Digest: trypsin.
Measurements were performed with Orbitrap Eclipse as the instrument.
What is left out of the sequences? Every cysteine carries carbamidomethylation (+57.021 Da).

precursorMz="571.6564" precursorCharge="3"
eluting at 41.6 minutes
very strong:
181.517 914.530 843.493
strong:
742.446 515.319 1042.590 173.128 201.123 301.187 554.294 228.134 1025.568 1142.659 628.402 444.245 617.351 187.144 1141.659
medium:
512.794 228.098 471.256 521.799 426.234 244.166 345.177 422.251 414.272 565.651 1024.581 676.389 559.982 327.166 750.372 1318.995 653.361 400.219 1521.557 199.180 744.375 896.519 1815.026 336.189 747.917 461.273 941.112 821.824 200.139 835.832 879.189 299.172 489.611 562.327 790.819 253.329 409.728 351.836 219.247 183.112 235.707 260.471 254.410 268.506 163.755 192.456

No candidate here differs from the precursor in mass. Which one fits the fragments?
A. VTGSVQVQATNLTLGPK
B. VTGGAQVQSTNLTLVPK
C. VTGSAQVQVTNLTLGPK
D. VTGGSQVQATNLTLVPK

A

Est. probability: 0.99
Marked peaks: 914.530 y9+, 843.493 y8+, 742.446 y7+, 515.319 y5+, 1042.590 y10+, 173.128 a2+, 201.123 b2+, 301.187 y3+, 554.294 b6-H2O+, 228.134 VQ internal, 1025.568 y10-NH3+, 1142.659 y11+ 13C, 628.402 y6+, 444.245 b5+, 1141.659 y11+, 512.794 y10-H2O++, 521.799 y10++, 426.234 b5-H2O+, 244.166 y2+, 345.177 b4+, 422.251 y8++, 414.272 y4+, 565.651 p-H2O+++, 1024.581 y10-H2O+, 676.389 y13-NH3++, 327.166 b4-H2O+, 653.361 b7-H2O+, 400.219 VQAT internal, 896.519 y9-H2O+, 747.917 y15-H2O++, 200.139 VQ-CO internal, 299.172 VQA internal, 562.327 y11-H2O++, 183.112 b2-H2O+